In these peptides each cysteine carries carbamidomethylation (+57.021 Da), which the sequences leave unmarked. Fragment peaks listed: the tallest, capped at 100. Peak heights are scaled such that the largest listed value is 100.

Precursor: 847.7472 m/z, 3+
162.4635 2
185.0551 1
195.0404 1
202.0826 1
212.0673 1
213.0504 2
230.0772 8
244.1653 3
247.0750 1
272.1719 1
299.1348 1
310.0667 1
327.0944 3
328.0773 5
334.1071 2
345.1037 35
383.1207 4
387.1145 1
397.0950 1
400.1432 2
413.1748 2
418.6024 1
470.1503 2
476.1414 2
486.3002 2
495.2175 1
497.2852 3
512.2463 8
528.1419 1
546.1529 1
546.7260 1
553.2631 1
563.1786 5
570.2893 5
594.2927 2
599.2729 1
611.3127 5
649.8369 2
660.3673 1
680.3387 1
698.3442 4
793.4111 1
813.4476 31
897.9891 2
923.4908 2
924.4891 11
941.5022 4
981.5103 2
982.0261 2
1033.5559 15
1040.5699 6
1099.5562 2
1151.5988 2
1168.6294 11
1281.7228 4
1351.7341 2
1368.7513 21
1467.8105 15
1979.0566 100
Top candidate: DNDMSPSNNVVSIQVQPTENKPK
Confidence: near certain, 99%
Modified residues: none; Share of listed intensity explained: 88%; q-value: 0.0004; Precursor neutral mass: 2540.220 Da; Residues whose order the peaks leave open: D1-N2, P6-S7, N8-V10, P17-E19, N20-K21, P22-K23
Ions assigned: {"y(18)": 1979.0566, "b(3)": 345.1037, "y(7)": 813.4476, "y(12)": 1368.7513, "y(13)": 1467.8105, "y(19)^2+": 1033.5559, "y(10)": 1168.6294, "y(8)-NH3": 924.4891, "b(2)": 230.0772, "int(PSNNV)": 512.2463, "y(9)": 1040.5699, "b(3)-NH3": 328.0773, "b(5)": 563.1786, "int(PTENK)": 570.2893, "int(PSNNVV)": 611.3127, "y(8)": 941.5022, "y(11)": 1281.7228, "y(2)": 244.1653, "b(3)-H2O": 327.0944, "y(4)": 486.3002, "y(12)-NH3": 1351.7341, "b(4)": 476.1414, "y(18)-NH3^2+": 981.5103, "int(DMS)": 334.1071, "y(10)-NH3": 1151.5988, "b(2)-NH3": 213.0504, "y(16)^2+": 897.9891, "y(8)-H2O": 923.4908, "int(PSNN)": 413.1748, "b(2)-H2O": 212.0673, "int(PSN)": 299.1348, "a(2)": 202.0826, "b(5)-NH3": 546.1529, "int(DM)": 247.0750}

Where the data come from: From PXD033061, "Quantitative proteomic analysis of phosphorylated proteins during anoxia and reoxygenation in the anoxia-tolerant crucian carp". Source species: Carassius carassius. Brain tissue lysed, acetone-precipitated, reduced, alkylated and trypsin-digested; phosphopeptides enriched on TiO2; nano-LC C18 50 cm, 180 min gradient; Q Exactive data-dependent top-10 HCD, label-free quantitation. Recorded for this sample: material: brain; extract: phosphopeptides (TiO2 enrichment). The sample was digested using trypsin. Run on Q Exactive.